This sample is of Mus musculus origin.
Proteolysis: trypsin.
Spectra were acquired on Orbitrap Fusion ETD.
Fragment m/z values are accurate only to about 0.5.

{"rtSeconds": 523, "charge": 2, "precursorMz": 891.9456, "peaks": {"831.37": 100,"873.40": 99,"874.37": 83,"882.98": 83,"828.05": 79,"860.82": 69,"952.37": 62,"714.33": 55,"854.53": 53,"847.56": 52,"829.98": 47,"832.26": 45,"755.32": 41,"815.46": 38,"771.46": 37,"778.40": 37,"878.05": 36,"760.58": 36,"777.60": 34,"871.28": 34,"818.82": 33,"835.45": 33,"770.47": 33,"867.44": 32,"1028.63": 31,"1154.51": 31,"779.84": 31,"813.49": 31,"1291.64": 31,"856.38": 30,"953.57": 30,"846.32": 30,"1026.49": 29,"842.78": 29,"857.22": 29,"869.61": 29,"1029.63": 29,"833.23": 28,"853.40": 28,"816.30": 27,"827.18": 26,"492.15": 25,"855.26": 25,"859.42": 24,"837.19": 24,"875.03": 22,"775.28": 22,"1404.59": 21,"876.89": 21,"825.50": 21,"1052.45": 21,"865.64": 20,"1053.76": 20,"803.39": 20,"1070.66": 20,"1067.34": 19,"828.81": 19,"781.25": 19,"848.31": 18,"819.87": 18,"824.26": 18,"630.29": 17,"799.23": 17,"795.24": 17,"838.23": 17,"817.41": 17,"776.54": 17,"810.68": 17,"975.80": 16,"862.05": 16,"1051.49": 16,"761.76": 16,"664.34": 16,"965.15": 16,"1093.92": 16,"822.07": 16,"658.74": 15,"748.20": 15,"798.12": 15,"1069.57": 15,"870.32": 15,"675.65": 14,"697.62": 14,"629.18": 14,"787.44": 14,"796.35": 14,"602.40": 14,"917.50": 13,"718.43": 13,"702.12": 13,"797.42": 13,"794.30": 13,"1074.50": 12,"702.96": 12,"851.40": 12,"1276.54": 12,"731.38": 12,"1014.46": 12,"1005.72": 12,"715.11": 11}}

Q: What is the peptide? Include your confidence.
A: GIAHLHSDHTPC[Carbamidomethyl]GRPK
Match probability: 0.98
Other possibilities: none found

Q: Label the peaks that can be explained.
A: y6 = 714.33; y7 = 815.46; y8 = 952.37; y9 = 1067.34; y10 = 1154.51; y11 = 1291.64; y12 = 1404.59; y13^2+ = 771.46; b5 = 492.15; b6 = 629.18; b8 = 831.37; b10 = 1069.57; b10-18 = 1051.49; precursor-18^2+ = 882.98; b8 isotope = 832.26

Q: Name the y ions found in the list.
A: y6, y7, y8, y9, y10, y11, y12 and y13.

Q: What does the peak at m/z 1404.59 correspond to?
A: m/z 1404.59 is identified as y12, representing the last 12 residues (LHSDHTPCGRPK), charge 1+.

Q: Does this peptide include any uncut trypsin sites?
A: Count: 0.